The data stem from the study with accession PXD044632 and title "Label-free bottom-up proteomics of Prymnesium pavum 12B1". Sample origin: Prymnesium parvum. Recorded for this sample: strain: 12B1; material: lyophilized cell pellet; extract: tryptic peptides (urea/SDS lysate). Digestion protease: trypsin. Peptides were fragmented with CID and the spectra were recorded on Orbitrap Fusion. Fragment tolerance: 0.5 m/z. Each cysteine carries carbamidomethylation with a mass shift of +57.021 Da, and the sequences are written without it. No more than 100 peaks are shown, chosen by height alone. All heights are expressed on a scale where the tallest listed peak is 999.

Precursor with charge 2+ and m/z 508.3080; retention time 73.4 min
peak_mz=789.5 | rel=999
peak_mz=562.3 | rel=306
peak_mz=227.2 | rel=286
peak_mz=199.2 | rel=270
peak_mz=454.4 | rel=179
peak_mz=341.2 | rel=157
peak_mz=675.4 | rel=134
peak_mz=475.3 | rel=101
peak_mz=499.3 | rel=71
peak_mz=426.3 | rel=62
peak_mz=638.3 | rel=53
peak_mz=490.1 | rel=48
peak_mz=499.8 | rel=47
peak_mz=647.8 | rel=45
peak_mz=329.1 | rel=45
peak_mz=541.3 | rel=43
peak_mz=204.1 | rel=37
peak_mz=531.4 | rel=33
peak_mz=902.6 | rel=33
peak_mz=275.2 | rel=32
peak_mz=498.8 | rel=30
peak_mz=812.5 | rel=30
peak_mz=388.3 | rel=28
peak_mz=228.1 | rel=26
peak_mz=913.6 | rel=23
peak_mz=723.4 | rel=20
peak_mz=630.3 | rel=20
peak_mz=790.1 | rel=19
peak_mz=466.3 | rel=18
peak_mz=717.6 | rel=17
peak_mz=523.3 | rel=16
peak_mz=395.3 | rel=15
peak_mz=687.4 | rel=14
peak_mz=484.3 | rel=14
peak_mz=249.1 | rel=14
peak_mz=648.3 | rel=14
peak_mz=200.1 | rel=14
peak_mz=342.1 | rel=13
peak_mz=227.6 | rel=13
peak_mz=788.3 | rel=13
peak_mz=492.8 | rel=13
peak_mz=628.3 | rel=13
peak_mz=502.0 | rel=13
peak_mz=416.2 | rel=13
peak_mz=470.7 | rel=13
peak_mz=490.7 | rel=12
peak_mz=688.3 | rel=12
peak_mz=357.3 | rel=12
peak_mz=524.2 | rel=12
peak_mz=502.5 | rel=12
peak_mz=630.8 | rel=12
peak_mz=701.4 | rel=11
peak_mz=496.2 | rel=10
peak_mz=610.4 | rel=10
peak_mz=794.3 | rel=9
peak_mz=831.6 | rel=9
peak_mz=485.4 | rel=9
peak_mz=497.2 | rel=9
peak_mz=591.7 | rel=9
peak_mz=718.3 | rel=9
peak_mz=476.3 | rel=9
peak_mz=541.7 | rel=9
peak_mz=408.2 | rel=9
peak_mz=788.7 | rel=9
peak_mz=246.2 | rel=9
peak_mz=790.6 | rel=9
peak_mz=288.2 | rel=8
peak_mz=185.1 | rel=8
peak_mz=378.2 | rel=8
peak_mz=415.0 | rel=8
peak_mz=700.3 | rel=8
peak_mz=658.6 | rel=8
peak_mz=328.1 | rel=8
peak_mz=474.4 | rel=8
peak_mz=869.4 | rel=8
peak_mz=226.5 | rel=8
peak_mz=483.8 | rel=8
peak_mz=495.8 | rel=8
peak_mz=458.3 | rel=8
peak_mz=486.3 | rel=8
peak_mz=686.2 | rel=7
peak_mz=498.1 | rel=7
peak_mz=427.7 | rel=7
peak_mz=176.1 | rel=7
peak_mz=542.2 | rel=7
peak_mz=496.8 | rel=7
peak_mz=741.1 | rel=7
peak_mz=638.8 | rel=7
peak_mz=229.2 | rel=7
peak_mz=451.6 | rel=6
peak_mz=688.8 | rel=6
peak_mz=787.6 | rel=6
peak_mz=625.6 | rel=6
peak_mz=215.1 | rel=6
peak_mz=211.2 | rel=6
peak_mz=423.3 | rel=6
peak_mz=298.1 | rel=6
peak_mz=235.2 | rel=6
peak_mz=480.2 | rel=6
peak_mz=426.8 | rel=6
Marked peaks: 204.1 = y2, 275.2 = y3, 388.3 = y4, 475.3 = y5, 562.3 = y6, 675.4 = y7, 789.5 = y8, 902.6 = y9, 227.2 = b2, 341.2 = b3, 454.4 = b4, 541.3 = b5, 812.5 = b8, 199.2 = a2, 426.3 = a4, 499.3 = p-H2O(2+), 476.3 = y5+i
Peptide: IINISSIAGK
Confidence: confident
Lower-ranked matches: -
Modifications: none
Formula: C45H82N12O14
Mass error: -5.8 ppm
Protein: Dehydrogenase/reductase SDR family member 7B (AB1Y20_005996, A0AB34J2N6)
Taxon: Prymnesium parvum
Precursor neutral mass: 1014.601 Da
Stretches of unproven order: G9-K10